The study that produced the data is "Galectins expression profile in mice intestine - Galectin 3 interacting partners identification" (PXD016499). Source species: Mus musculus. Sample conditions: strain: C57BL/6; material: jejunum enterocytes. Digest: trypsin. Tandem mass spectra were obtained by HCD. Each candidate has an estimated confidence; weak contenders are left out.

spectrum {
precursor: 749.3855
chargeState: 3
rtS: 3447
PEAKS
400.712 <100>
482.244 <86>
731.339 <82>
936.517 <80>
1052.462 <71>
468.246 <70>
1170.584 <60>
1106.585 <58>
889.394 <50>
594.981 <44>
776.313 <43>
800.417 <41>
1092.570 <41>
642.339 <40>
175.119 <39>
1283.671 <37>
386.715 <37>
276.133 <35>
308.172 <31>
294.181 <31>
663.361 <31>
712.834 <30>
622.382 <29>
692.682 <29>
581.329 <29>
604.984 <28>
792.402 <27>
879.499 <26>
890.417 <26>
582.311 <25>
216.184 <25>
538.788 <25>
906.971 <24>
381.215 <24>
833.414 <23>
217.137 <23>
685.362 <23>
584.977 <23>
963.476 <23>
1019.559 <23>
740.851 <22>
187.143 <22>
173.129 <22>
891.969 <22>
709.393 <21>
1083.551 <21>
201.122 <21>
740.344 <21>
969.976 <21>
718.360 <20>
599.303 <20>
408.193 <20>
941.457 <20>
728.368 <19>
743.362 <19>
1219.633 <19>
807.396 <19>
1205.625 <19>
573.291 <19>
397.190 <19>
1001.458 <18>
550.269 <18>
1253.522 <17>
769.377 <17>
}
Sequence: LGHNQLHYLSM[+15.9949]GGLQISSFK - confident, 99%
Mods: oxidation on M11; Formula: C100H156N28O29S; Mass error: +1.5 ppm; Share of listed intensity explained: 53%; Bond coverage: 16 of 19; Observed mass: 2245.135 Da
Peak identities:
294.18,y2 +FK
381.22,y3 +S
468.25,y4 +S
581.33,y5 +I
709.39,y6 +Q
879.50,y8 +GL
936.52,y9 +G
1083.55,y10 +M[+15.9949]
1170.58,y11 +S
1283.67,y12 +L
642.34,y12++
792.40,y14++ +HY
692.68,y18+++
308.17,b3 +LGH
550.27,b5 +NQ
663.36,b6 +L
800.42,b7 +H
400.71,b7++
963.48,b8 +Y
482.24,b8++
538.79,b9++ +L
582.31,b10++ +S
712.83,b13++ +M[+15.9949]GG
769.38,b14++ +L
833.41,b15++ +Q
1019.56,y10-CH4SO
1106.59,y11-CH4SO
573.29,b10-H2O++
173.13,internal LS-CO
201.12,internal LS